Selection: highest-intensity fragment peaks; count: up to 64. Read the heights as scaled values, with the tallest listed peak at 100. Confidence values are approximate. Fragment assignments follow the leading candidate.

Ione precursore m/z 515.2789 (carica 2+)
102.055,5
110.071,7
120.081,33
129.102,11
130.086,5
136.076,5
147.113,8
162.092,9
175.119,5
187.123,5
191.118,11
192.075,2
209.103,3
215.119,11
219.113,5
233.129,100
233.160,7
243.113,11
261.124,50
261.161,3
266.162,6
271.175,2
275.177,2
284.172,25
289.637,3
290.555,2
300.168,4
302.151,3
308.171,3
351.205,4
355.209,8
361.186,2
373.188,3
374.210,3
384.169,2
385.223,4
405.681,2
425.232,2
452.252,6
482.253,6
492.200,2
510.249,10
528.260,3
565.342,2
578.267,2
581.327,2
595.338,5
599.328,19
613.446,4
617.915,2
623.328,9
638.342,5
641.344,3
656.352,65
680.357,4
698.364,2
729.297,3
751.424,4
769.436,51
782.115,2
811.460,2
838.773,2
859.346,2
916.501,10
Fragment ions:
110.071  immonium H
120.081  immonium F
129.102  y1-H2O+
130.086  y1-NH3+
147.113  y1+
191.118  internal FA-CO
209.103  internal AH
219.113  internal FA
233.129  a2+
243.113  b2-H2O+
261.124  b2+
261.161  internal FL
266.162  y2-H2O+
284.172  y2+
300.168  y5++
302.151  internal GPF
355.209  y3+
373.188  internal GPFA
374.210  b3+
385.223  y7++
599.328  y5+
656.352  y6+
769.436  y7+
916.501  y8+
Best candidate: [Acetyl]-AFLGPFAHK
Estimated confidence: near certain, 99%
Molecular formula: C51H72N12O11 | Precursor error: -1.1 ppm | Share of listed intensity explained: 75% | Bond coverage: 7 of 8 | From protein: Semaphorin-3B (SEMA3B, Q13214) | Precursor neutral mass: 1028.543 Da | Order not shown by the fragments: P5-F6

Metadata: Source organism: Homo sapiens. Digestion was done with trypsin. Fragmentation = HCD.